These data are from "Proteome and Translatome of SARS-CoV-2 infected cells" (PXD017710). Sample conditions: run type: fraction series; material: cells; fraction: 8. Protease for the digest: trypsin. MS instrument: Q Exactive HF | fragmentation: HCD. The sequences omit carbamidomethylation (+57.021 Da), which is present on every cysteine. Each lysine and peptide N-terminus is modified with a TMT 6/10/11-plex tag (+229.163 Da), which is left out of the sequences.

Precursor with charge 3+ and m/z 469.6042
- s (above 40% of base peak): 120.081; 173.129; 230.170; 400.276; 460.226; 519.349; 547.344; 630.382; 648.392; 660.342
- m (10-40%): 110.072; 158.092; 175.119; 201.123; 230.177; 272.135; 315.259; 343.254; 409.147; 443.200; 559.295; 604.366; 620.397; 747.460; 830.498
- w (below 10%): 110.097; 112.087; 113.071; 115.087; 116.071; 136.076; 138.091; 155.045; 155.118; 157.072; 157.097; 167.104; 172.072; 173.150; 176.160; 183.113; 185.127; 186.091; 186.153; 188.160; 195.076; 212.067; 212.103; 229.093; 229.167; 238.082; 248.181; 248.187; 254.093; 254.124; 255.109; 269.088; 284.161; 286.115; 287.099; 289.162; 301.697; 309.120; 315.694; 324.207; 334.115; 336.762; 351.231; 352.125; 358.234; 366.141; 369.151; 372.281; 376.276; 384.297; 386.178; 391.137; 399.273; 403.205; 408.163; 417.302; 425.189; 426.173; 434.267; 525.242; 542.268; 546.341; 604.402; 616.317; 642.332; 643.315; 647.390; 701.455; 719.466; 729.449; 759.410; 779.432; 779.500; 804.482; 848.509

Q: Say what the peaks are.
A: 112.087 (Imm-R-NH3), 120.081 (Imm-F), 157.097 (int. VG), 158.092 (y1-NH3), 172.072 (int. GN), 173.129 (int. TV-CO), 175.119 (y1), 183.113 (int. TV-H2O), 201.123 (int. TV), 229.093 (int. NN), 230.170 (whole tag), 272.135 (y2-NH3), 286.115 (int. GNN), 289.162 (y2), 315.259 (a1), 343.254 (b1), 372.281 (a2), 386.178 (y3-NH3), 400.276 (b2), 403.205 (y3), 443.200 (y4-NH3), 460.226 (y4), 519.349 (a3), 542.268 (y5-NH3), 547.344 (b3), 559.295 (y5), 620.397 (a4), 630.382 (b4-H2O), 642.332 (y6-H2O), 643.315 (y6-NH3), 648.392 (b4), 660.342 (y6), 719.466 (a5), 729.449 (b5-H2O), 747.460 (b5), 759.410 (y7), 830.498 (b6-H2O), 848.509 (b6)

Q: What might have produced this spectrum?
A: LGFTVTVGNNR
Confidence in the match: secure

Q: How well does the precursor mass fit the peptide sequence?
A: The error is +1.9 ppm relative to the theoretical m/z of 469.6033.

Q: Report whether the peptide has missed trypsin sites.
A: No.